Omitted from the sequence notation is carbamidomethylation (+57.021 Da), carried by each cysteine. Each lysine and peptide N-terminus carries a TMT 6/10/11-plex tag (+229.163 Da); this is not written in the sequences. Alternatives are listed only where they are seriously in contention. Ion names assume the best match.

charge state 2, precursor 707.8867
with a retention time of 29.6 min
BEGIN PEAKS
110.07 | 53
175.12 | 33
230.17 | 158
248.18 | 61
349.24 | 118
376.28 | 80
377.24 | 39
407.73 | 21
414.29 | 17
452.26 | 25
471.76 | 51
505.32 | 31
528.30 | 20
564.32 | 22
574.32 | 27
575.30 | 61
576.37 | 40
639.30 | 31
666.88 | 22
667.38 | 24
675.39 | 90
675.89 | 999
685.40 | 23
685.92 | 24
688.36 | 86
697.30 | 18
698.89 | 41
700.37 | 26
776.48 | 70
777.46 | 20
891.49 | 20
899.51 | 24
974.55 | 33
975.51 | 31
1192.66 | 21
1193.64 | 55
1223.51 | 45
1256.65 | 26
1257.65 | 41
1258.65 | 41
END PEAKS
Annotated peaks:
mz,ion
376.28,y1
505.32,y2
576.37,y3
776.48,y5
891.49,y6
377.24,b1
639.30,b3
575.30,b3-CH4SO
349.24,a1
675.89,precursor-CH4SO++
698.89,precursor-H2O++
230.17,tag ion
Top candidate: FM(ox)DTVAEK 0.99
Modified residues: oxidation on M2; Theoretical neutral mass: 1413.7579 Da; Matched intensity: 63%; Neutral mass: 1413.759 Da; Residues the ladder does not order: T4-V5

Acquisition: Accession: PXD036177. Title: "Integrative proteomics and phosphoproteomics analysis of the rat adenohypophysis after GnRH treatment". The sample was prepared from Rattus norvegicus. Conditions of this sample: material: adenohypophysis; multiplexed conditions: negative control and GnRH (gonadorelin) treated. The protease used was trypsin. The peptide ions were fragmented by HCD; the mass spectrometer was Q Exactive HF.